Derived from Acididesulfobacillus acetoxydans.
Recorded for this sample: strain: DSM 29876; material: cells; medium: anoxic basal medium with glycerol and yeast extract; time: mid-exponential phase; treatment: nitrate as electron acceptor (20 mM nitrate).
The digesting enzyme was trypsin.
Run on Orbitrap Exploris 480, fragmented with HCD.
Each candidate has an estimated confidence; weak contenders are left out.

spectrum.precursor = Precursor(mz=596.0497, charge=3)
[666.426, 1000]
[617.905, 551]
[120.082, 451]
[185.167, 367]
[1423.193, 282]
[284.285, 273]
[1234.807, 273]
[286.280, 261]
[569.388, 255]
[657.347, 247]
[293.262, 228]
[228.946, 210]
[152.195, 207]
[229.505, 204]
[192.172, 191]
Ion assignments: y(12)++ 666.426; y(11)++ 617.905; a(2)+ 185.167; y(11)+ 1234.807
Best hit: VIELPPPLLVLLREGK (prob. 60%)